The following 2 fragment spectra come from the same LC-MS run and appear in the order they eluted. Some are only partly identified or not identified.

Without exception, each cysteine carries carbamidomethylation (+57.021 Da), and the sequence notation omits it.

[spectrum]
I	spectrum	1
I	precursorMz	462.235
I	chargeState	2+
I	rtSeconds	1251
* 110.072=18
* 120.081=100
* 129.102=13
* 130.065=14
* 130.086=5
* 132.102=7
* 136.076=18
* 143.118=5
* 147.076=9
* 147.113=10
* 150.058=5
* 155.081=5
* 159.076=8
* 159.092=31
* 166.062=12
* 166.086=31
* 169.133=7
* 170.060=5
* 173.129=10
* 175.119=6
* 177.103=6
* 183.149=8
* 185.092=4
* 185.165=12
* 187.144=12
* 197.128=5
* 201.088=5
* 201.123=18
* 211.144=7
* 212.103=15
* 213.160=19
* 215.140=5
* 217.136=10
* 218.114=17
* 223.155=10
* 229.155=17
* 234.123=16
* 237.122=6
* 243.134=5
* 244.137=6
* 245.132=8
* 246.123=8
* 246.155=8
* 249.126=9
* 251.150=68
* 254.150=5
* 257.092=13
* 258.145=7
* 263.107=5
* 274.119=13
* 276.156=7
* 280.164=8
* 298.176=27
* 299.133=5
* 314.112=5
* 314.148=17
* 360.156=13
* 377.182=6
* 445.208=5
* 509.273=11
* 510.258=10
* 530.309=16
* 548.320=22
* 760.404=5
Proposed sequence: no confident match
Precursor neutral mass: 922.455 Da

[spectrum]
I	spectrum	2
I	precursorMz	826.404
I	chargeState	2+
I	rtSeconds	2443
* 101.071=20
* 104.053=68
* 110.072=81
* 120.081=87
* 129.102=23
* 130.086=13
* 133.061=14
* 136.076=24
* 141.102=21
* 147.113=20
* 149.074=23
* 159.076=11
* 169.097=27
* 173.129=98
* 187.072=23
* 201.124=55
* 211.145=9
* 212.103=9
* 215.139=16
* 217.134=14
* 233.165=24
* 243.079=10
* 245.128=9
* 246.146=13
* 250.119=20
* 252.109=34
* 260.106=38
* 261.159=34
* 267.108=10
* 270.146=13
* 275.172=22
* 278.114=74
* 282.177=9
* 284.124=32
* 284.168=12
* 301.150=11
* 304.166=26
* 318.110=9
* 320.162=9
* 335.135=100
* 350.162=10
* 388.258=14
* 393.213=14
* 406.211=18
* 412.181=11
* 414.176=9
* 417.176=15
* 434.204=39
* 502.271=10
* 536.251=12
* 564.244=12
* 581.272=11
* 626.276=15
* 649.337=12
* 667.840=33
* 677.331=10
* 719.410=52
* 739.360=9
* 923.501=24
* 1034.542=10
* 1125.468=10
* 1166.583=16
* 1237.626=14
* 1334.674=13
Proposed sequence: no reliable match
Precursor neutral mass: 1650.793 Da

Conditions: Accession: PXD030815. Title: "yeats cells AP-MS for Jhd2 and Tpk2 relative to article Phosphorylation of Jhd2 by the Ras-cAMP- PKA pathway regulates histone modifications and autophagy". The specimen is from Saccharomyces cerevisiae. The study asks how glucose availability, via the Ras-cAMP-PKA pathway, regulates histone H3K4 trimethylation through phosphorylation of the demethylase Jhd2 by the PKA subunit Tpk2. Affinity purification-mass spectrometry of tagged Jhd2 and Tpk2 from yeast was used to find interacting proteins and to map Jhd2 phosphorylation sites (S321, S340). Yeast grown in YPD to OD600 1.0; bead-beater lysis; anti-FLAG or IgG bead pull-down of tagged bait; on-bead reduction, alkylation, trypsin digestion; C18 desalting; nanoLC (PepMap C18, 70 min gradient) on Q Exactive HF, DDA; Proteome Discoverer search with phosphosites. Sample conditions: material: affinity-purified protein complexes from cell lysate; medium: YPD rich medium; time: grown to OD600 1.0; extract: anti-FLAG or IgG bead affinity purification, on-bead trypsin digest. Digested with trypsin. The spectra come from Q Exactive HF, and fragmentation was by HCD.